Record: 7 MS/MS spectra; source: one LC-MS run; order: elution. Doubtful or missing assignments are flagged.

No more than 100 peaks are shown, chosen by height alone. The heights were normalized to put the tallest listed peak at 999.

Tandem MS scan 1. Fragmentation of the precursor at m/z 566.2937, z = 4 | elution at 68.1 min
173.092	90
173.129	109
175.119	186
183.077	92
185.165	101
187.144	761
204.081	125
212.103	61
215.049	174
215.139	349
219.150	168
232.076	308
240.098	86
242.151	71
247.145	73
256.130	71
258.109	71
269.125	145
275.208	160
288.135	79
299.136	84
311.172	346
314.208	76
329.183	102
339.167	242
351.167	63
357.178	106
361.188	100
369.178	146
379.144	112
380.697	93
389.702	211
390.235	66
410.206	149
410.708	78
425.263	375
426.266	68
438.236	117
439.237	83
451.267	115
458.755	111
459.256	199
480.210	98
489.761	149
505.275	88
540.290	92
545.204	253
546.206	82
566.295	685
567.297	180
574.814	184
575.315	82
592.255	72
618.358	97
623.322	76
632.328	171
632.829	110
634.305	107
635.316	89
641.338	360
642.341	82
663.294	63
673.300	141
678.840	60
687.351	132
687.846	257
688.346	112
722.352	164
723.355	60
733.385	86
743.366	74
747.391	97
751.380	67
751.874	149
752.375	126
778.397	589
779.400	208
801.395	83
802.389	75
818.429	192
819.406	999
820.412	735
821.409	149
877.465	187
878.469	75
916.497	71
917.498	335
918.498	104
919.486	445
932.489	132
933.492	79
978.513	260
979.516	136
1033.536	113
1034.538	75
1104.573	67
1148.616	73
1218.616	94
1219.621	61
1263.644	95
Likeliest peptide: EAGVVSSLQQN(deam)GITVHTDHIR, high, 99%
Formula: C95H156N30O34
Calculated mass: 2261.1400 Da
Intensity explained: 40%
Backbone bonds with an ion: 11 of 20
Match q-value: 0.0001
Protein's organism: Fusobacterium nucleatum
Matched peaks:
m/z 175.119: y(1)
m/z 425.263: y(3)
m/z 540.290: y(4)
m/z 641.338: y(5)
m/z 778.397: y(6)
m/z 389.702: y(6)(2+)
m/z 877.465: y(7)
m/z 978.513: y(8)
m/z 489.761: y(8)(2+)
m/z 1148.616: y(10)
m/z 574.814: y(10)(2+)
m/z 1263.644: y(11)
m/z 632.328: y(11)(2+)
m/z 258.109: b(3)
m/z 357.178: b(4)
m/z 623.322: y(5)-H2O
m/z 380.697: y(6)-H2O(2+)
m/z 687.351: y(12)-H2O(2+)
m/z 687.846: y(12)-NH3(2+)
m/z 751.380: y(13)-H2O(2+)
m/z 751.874: y(13)-NH3(2+)
m/z 183.077: b(2)-H2O
m/z 240.098: b(3)-H2O
m/z 339.167: b(4)-H2O
m/z 438.236: b(5)-H2O
m/z 173.092: a(2)
m/z 329.183: a(4)
m/z 566.295: prec(4+)
m/z 314.208: ITV internal
m/z 451.267: ITVH internal
m/z 426.266: y(3) 13C
m/z 575.315: y(10)(2+) 13C
m/z 632.829: y(11)(2+) 13C
m/z 642.341: y(5) 13C
m/z 688.346: y(12)-NH3(2+) 13C
m/z 752.375: y(13)-NH3(2+) 13C
m/z 779.400: y(6) 13C
m/z 878.469: y(7) 13C
m/z 979.516: y(8) 13C

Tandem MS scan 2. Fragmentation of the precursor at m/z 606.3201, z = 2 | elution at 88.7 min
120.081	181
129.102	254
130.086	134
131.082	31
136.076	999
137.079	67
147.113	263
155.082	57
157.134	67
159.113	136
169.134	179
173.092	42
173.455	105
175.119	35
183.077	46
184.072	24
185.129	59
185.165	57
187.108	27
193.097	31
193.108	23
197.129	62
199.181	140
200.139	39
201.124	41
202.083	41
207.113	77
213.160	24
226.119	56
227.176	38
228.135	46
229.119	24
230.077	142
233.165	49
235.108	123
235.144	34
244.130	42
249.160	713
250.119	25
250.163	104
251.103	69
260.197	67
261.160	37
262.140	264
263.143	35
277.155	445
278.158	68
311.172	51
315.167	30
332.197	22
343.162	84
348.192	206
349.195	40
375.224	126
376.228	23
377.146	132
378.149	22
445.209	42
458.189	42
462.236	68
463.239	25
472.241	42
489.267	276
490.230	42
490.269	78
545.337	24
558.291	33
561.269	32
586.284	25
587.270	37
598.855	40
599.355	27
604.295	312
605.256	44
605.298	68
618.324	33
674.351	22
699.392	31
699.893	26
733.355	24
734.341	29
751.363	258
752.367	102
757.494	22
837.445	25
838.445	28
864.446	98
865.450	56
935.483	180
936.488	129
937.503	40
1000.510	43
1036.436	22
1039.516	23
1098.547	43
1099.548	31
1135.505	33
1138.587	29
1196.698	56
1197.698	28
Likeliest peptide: IYALFN(deam)NIDK, high, 98%
Formula: C57H86N12O17
Calculated mass: 1210.6234 Da
Intensity explained: 76%
Backbone bonds with an ion: 9 of 9
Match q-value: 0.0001
Protein's organism: Fusobacterium nucleatum
Matched peaks:
m/z 147.113: y(1)
m/z 262.140: y(2)
m/z 375.224: y(3)
m/z 489.267: y(4)
m/z 604.295: y(5)
m/z 751.363: y(6)
m/z 864.446: y(7)
m/z 935.483: y(8)
m/z 1098.547: y(9)
m/z 277.155: b(2)
m/z 348.192: b(3)
m/z 129.102: y(1)-H2O
m/z 130.086: y(1)-NH3
m/z 244.130: y(2)-H2O
m/z 472.241: y(4)-NH3
m/z 586.284: y(5)-H2O
m/z 587.270: y(5)-NH3
m/z 733.355: y(6)-H2O
m/z 734.341: y(6)-NH3
m/z 249.160: a(2)
m/z 157.134: AL-CO internal
m/z 185.129: AL internal
m/z 200.139: NI-CO internal
m/z 201.124: ID-CO internal
m/z 202.083: N(deam)N-CO internal
m/z 207.113: YA-CO internal
m/z 228.135: NI internal
m/z 229.119: ID internal
m/z 230.077: N(deam)N internal
m/z 233.165: LF-CO internal
m/z 235.108: YA internal
m/z 261.160: LF internal
m/z 332.197: ALF internal
m/z 343.162: N(deam)NI internal
m/z 377.146: FN(deam)N internal
m/z 458.189: N(deam)NID internal
m/z 490.230: LFN(deam)N internal
m/z 120.081: imm(F)
m/z 136.076: imm(Y)
m/z 137.079: imm(Y) 13C
m/z 250.163: a(2) 13C
m/z 263.143: y(2) 13C
m/z 278.158: b(2) 13C
m/z 349.195: b(3) 13C
m/z 376.228: y(3) 13C
m/z 378.149: FN(deam)N internal 13C
m/z 490.269: y(4) 13C
m/z 605.298: y(5) 13C
m/z 752.367: y(6) 13C
m/z 865.450: y(7) 13C
m/z 936.488: y(8) 13C
m/z 1099.548: y(9) 13C

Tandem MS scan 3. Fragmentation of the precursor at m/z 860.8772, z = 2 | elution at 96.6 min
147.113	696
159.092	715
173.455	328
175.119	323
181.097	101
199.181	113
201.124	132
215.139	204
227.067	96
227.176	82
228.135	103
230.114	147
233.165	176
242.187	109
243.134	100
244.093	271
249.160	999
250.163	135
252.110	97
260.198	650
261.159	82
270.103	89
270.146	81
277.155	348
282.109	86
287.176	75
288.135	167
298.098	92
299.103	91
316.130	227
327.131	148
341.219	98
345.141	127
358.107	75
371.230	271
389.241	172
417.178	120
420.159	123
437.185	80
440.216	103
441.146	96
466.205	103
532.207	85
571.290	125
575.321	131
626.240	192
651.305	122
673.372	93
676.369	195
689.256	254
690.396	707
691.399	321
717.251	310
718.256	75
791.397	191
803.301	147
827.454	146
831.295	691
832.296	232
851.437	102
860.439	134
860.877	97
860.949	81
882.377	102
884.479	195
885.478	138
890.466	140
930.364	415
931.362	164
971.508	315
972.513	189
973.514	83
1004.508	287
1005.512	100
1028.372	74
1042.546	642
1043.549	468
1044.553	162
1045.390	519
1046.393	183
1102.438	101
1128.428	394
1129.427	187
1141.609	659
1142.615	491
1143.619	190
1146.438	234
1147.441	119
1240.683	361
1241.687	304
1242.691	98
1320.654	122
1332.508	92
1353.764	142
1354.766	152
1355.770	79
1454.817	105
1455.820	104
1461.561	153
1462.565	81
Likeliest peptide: C(pyrocam)LYC(cam)HNVDTWELK, medium, 70%; other, very low, 30%
Matched peaks:
m/z 147.113: y(1)
m/z 260.198: y(2)
m/z 389.241: y(3)
m/z 575.321: y(4)
m/z 676.369: y(5)
m/z 791.397: y(6)
m/z 890.466: y(7)
m/z 1004.508: y(8)
m/z 571.290: y(9)(2+)
m/z 651.305: y(10)(2+)
m/z 420.159: b(3)
m/z 717.251: b(5)
m/z 831.295: b(6)
m/z 930.364: b(7)
m/z 1045.390: b(8)
m/z 1146.438: b(9)
m/z 1332.508: b(10)
m/z 1461.561: b(11)
m/z 242.187: y(2)-H2O
m/z 371.230: y(3)-H2O
m/z 1028.372: b(8)-NH3
m/z 1128.428: b(9)-H2O
m/z 689.256: a(5)
m/z 803.301: a(6)
m/z 860.877: prec(2+)
m/z 417.178: TWE internal
m/z 437.185: LYC(cam) internal
m/z 466.205: HNVD internal
m/z 532.207: DTWE internal
m/z 159.092: imm(W)
m/z 718.256: b(5) 13C
m/z 832.296: b(6) 13C
m/z 931.362: b(7) 13C
m/z 1005.512: y(8) 13C
m/z 1046.393: b(8) 13C
m/z 1129.427: b(9)-H2O 13C
m/z 1147.441: b(9) 13C
m/z 1462.565: b(11) 13C

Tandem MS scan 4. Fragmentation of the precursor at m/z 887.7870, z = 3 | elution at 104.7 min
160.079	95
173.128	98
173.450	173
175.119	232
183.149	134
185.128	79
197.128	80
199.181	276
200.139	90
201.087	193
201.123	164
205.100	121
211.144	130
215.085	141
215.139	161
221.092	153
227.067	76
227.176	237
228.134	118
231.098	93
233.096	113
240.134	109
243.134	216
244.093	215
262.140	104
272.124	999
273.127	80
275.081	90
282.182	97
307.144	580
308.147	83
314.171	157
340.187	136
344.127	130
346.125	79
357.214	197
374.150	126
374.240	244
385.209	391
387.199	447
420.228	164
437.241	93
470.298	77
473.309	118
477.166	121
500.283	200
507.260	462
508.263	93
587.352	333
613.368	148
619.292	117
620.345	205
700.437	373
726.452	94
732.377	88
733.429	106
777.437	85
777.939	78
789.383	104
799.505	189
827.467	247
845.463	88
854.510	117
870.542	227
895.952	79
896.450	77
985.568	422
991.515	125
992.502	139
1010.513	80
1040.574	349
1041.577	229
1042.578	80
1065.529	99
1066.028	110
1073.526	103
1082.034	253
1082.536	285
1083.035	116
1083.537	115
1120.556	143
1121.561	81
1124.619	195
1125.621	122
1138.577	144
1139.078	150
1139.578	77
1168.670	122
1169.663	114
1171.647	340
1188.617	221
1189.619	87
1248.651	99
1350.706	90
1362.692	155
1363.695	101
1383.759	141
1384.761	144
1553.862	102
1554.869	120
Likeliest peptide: AAELLGSLDNNSINKEEELLSLC(cam)K selected as M+1, high, 99%
Formula: C112H190N30O42S
Calculated mass: 2659.3375 Da
Intensity explained: 34%
Backbone bonds with an ion: 13 of 23
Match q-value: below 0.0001
Protein's organism: Fusobacterium nucleatum
Matched peaks:
m/z 307.144: y(2)
m/z 420.228: y(3)
m/z 507.260: y(4)
m/z 620.345: y(5)
m/z 733.429: y(6)
m/z 991.515: y(8)
m/z 1120.556: y(9)
m/z 1248.651: y(10)
m/z 1362.692: y(11)
m/z 895.952: y(15)(2+)
m/z 1082.034: y(19)(2+)
m/z 1138.577: y(20)(2+)
m/z 272.124: b(3)
m/z 385.209: b(4)
m/z 1073.526: y(19)-NH3(2+)
m/z 357.214: a(4)
m/z 314.171: AEL internal
m/z 273.127: b(3) 13C
m/z 308.147: y(2) 13C
m/z 508.263: y(4) 13C
m/z 896.450: y(15)(2+) 13C
m/z 1082.536: y(19)(2+) 13C
m/z 1083.035: y(19)(2+) 13C2
m/z 1083.537: y(19)(2+) 13C3
m/z 1121.561: y(9) 13C
m/z 1139.078: y(20)(2+) 13C
m/z 1139.578: y(20)(2+) 13C2
m/z 1363.695: y(11) 13C

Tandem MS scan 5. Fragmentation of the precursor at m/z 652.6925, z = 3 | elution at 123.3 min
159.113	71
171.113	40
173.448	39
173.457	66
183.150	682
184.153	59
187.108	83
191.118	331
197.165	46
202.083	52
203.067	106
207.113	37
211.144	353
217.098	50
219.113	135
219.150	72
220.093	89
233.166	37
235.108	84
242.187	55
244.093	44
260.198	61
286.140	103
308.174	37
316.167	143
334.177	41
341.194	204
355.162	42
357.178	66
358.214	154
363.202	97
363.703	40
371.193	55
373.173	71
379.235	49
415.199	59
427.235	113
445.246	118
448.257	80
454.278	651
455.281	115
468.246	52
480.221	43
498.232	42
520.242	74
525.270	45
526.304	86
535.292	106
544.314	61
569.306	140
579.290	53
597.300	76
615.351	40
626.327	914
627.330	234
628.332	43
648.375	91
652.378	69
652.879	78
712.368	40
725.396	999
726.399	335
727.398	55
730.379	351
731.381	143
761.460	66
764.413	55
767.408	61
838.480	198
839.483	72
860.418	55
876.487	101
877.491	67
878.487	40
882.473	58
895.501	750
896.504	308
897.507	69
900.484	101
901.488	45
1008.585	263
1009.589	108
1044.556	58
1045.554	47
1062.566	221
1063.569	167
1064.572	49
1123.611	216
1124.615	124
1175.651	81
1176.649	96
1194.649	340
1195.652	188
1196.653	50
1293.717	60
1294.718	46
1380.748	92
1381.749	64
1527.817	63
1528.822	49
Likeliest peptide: FAPIFSVADLGIVGDLH(cam)K, medium, 65%; FAPIFSVADLGIVGDLHK(cam), very low, 10%; other, very low, 25%
The doubt is over which residue is modified.
Matched peaks (first sequence):
m/z 341.194: y(2)
m/z 454.278: y(3)
m/z 569.306: y(4)
m/z 626.327: y(5)
m/z 725.396: y(6)
m/z 363.202: y(6)(2+)
m/z 838.480: y(7)
m/z 895.501: y(8)
m/z 448.257: y(8)(2+)
m/z 1008.585: y(9)
m/z 1123.611: y(10)
m/z 1194.649: y(11)
m/z 1293.717: y(12)
m/z 1380.748: y(13)
m/z 1527.817: y(14)
m/z 764.413: y(14)(2+)
m/z 219.113: b(2)
m/z 316.167: b(3)
m/z 1176.649: y(11)-H2O
m/z 191.118: a(2)
m/z 159.113: SV-CO internal
m/z 171.113: VA internal
m/z 183.150: PI-CO internal
m/z 187.108: SV internal
m/z 207.113: FS-CO internal
m/z 211.144: PI internal
m/z 217.098: FS-H2O internal
m/z 235.108: FS internal
m/z 286.140: VAD internal
m/z 308.174: LH(cam) internal
m/z 334.177: FSV internal
m/z 357.178: ADLG internal
m/z 358.214: PIF internal
m/z 373.173: SVAD internal
m/z 445.246: PIFS internal
m/z 480.221: GDLH(cam) internal
m/z 544.314: PIFSV internal
m/z 615.351: PIFSVA internal
m/z 184.153: PI-CO internal 13C
m/z 363.703: y(6)(2+) 13C
m/z 455.281: y(3) 13C
m/z 627.330: y(5) 13C
m/z 628.332: y(5) 13C2
m/z 726.399: y(6) 13C
m/z 727.398: y(6) 13C2
m/z 839.483: y(7) 13C
m/z 896.504: y(8) 13C
m/z 897.507: y(8) 13C2
m/z 1009.589: y(9) 13C
m/z 1124.615: y(10) 13C
m/z 1195.652: y(11) 13C
m/z 1196.653: y(11) 13C2
m/z 1294.718: y(12) 13C
m/z 1381.749: y(13) 13C
m/z 1528.822: y(14) 13C

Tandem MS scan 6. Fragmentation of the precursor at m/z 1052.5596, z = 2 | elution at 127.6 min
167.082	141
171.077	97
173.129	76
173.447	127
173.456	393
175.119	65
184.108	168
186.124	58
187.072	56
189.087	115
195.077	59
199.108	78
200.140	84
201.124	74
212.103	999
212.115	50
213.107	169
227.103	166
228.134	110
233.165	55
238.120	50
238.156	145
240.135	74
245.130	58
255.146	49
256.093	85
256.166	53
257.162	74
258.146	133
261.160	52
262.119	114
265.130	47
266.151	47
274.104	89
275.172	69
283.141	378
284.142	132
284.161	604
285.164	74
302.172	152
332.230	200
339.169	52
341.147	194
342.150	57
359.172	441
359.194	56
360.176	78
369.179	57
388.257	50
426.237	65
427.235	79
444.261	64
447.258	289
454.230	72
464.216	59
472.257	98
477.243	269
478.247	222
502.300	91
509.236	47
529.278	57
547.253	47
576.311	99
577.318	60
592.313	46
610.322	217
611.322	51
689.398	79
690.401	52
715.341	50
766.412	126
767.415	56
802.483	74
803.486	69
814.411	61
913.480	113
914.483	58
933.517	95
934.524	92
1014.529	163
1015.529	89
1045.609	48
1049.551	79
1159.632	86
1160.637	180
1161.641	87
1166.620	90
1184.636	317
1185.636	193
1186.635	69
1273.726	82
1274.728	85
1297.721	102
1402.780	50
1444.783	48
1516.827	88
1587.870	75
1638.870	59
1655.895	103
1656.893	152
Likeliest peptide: STIFPNFIGLTFGVYN(deam)GKK, high, 98%
Formula: C101H150N22O27
Calculated mass: 2103.1041 Da
Intensity explained: 36%
Backbone bonds with an ion: 12 of 18
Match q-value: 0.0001
Protein's organism: Fusobacterium nucleatum
Matched peaks:
m/z 332.230: y(3)
m/z 447.258: y(4)
m/z 610.322: y(5)
m/z 766.412: y(7)
m/z 913.480: y(8)
m/z 1014.529: y(9)
m/z 1184.636: y(11)
m/z 1297.721: y(12)
m/z 1444.783: y(13)
m/z 1655.895: y(15)
m/z 189.087: b(2)
m/z 302.172: b(3)
m/z 1166.620: y(11)-H2O
m/z 1638.870: y(15)-NH3
m/z 171.077: b(2)-H2O
m/z 284.161: b(3)-H2O
m/z 359.172: FPN internal
m/z 464.216: YN(deam)GK internal
m/z 472.257: IFPN internal
m/z 529.278: PNFIG internal
m/z 285.164: b(3)-H2O 13C
m/z 360.176: FPN internal 13C
m/z 611.322: y(5) 13C
m/z 767.415: y(7) 13C
m/z 914.483: y(8) 13C
m/z 1015.529: y(9) 13C
m/z 1185.636: y(11) 13C
m/z 1186.635: y(11) 13C2
m/z 1656.893: y(15) 13C

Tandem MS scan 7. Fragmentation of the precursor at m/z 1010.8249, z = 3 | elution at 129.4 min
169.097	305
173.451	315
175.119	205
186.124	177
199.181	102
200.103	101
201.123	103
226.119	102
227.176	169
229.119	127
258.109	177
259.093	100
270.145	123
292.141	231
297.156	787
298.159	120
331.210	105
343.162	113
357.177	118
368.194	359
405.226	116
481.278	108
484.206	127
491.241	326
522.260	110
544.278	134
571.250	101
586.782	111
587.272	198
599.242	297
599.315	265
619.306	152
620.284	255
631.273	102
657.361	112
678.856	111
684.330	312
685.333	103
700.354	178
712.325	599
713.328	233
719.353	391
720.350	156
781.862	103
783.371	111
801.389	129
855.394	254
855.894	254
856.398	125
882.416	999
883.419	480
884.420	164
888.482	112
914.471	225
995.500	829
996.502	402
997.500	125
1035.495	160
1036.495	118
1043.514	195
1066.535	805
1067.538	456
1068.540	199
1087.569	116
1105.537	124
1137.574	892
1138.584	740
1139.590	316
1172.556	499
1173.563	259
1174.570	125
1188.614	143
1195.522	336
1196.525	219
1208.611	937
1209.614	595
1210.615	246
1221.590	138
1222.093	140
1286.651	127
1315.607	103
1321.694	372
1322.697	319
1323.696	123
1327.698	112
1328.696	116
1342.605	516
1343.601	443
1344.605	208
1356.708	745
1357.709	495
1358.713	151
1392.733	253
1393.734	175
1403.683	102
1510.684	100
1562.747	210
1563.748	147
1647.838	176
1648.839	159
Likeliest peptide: FC(cam)PH(cam)IPQEEFPAQALAAAIYVEC(cam)GVR, medium, 70%; other, very low, 30%
Matched peaks:
m/z 175.119: y(1)
m/z 331.210: y(3)
m/z 491.241: y(4)
m/z 620.284: y(5)
m/z 719.353: y(6)
m/z 882.416: y(7)
m/z 995.500: y(8)
m/z 1066.535: y(9)
m/z 1137.574: y(10)
m/z 1208.611: y(11)
m/z 1321.694: y(12)
m/z 1392.733: y(13)
m/z 599.242: b(4)
m/z 712.325: b(5)
m/z 1195.522: b(9)
m/z 1510.684: b(12)
m/z 855.394: b(14)(2+)
m/z 571.250: a(4)
m/z 684.330: a(5)
m/z 169.097: PA internal
m/z 200.103: AQ internal
m/z 201.123: VE-CO internal
m/z 226.119: PQ internal
m/z 229.119: VE internal
m/z 258.109: QE internal
m/z 259.093: EE internal
m/z 292.141: PH(cam) internal
m/z 297.156: PAQ internal
m/z 368.194: PAQA internal
m/z 405.226: PH(cam)I internal
m/z 481.278: PAQAL internal
m/z 484.206: PQEE internal
m/z 631.273: PQEEF internal
m/z 298.159: PAQ internal 13C
m/z 685.333: a(5) 13C
m/z 713.328: b(5) 13C
m/z 720.350: y(6) 13C
m/z 855.894: b(14)(2+) 13C
m/z 856.398: b(14)(2+) 13C2
m/z 883.419: y(7) 13C
m/z 884.420: y(7) 13C2
m/z 996.502: y(8) 13C
m/z 997.500: y(8) 13C2
m/z 1067.538: y(9) 13C
m/z 1068.540: y(9) 13C2
m/z 1138.584: y(10) 13C
m/z 1139.590: y(10) 13C2
m/z 1196.525: b(9) 13C
m/z 1209.614: y(11) 13C
m/z 1210.615: y(11) 13C2
m/z 1322.697: y(12) 13C
m/z 1323.696: y(12) 13C2
m/z 1393.734: y(13) 13C

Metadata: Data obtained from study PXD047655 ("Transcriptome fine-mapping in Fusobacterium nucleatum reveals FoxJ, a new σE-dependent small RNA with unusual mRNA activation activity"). The origin of the sample is Fusobacterium nucleatum subsp. nucleatum ATCC 23726. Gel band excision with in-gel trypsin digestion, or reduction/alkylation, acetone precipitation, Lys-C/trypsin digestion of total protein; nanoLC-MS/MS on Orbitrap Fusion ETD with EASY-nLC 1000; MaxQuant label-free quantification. Sample conditions: strain: ATCC 23726; material: cells; genome: NZ_CP028109.1. The proteins underwent trypsin digestion. MS2 spectra: HCD, acquired on Orbitrap Fusion.